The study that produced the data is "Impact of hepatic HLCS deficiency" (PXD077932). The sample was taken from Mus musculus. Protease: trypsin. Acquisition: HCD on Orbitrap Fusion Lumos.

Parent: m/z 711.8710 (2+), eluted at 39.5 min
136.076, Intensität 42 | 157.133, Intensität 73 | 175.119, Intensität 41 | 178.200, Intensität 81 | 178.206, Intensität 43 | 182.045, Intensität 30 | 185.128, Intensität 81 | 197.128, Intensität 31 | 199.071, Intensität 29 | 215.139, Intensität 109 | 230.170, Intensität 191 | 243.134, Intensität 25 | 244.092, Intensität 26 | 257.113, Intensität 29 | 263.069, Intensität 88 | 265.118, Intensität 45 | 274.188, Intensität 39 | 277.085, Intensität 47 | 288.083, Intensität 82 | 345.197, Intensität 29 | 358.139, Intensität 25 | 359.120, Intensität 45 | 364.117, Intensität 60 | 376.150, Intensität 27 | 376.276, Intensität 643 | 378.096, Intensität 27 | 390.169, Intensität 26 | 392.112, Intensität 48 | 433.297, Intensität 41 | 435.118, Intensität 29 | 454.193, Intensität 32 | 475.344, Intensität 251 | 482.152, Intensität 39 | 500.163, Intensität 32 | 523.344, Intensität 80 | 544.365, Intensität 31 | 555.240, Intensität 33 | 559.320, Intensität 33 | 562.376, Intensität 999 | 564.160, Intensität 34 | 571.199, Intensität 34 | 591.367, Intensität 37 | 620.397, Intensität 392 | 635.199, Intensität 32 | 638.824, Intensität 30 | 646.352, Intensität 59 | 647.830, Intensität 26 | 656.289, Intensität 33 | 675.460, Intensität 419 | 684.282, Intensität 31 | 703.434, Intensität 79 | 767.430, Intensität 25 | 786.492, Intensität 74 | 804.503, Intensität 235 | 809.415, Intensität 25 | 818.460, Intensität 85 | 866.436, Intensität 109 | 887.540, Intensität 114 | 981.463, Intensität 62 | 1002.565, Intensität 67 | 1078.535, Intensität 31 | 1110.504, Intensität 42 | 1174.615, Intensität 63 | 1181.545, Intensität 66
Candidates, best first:
* LAGDDM[+15.9949]EISVK[+229.1629], 99%
Elemental formula: C57[13C]4H104N13[15N]O22S
Monoisotopic mass: 1421.7275 Da
Intensity explained: 66%
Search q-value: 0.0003
Source protein: Calpain-1 catalytic subunit (Capn1, O35350)
Protein positions: 553-563
Taxon: Mus musculus
Precursor neutral mass: 1421.727 Da
Residues the ladder does not order: L1-A2, G3-M6
Assignments: 376.28 y1 | 475.34 y2 | 562.38 y3 | 675.46 y4 | 804.50 y5 | 185.13 b2 | 544.37 y3-H2O | 786.49 y5-H2O | 887.54 y6-CH4SO | 1002.57 y7-CH4SO | 1174.62 y9-CH4SO | 454.19 b5-H2O | 555.24 b6-CH4SO | 684.28 b7-CH4SO | 157.13 a2 | 215.14 internal EI-CO | 243.13 internal EI | 244.09 internal AGD | 263.07 internal DM[+15.9949] | 277.09 internal M[+15.9949]E | 288.08 internal GDD | 359.12 internal AGDD | 378.10 internal DDM[+15.9949] | 390.17 internal M[+15.9949]EI | 392.11 internal DM[+15.9949]E | 435.12 internal GDDM[+15.9949] | 230.17 tag ion